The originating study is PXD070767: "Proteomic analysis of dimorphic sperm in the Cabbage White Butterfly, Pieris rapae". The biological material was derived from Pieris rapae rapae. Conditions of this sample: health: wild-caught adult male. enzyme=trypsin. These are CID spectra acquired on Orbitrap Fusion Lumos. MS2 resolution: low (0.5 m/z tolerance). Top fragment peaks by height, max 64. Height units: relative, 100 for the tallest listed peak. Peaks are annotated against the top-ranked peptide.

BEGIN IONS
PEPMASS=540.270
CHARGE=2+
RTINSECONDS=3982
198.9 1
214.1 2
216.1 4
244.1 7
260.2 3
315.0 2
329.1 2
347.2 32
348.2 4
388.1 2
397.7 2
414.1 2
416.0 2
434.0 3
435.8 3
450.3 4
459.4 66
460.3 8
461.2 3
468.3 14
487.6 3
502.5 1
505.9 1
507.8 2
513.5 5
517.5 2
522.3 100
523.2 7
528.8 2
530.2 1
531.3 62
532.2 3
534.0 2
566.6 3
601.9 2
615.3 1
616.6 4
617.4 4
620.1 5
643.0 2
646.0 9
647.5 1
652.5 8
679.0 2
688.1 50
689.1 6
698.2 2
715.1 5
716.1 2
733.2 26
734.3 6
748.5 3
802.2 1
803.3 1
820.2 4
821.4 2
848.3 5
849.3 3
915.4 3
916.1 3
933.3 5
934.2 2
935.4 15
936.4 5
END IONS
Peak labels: 260.2 -> y2 +IK, 347.2 -> y3 +S, 848.3 -> y7, 935.4 -> y8 +S, 468.3 -> y8²⁺, 434.0 -> b5, 620.1 -> b6 +W, 733.2 -> b7 +L, 820.2 -> b8 +S, 933.3 -> b9 +I, 459.4 -> y8-H2O²⁺, 416.0 -> b5-H2O, 715.1 -> b7-H2O, 915.4 -> b9-H2O, 531.3 -> p-H2O²⁺, 716.1 -> b7-H2O 13C, 734.3 -> b7 13C, 821.4 -> b8 13C, 849.3 -> y7 13C, 934.2 -> b9 13C, 936.4 -> y8 13C
Call: GSSDSWLSIK
Assignment confidence: confident
Alternative assignments: none
Mods: none
Calculated monoisotopic mass: 1078.5295 Da
Explained intensity: 49%
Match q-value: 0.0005
Residues whose order the peaks leave open: G1-S2, D4-S5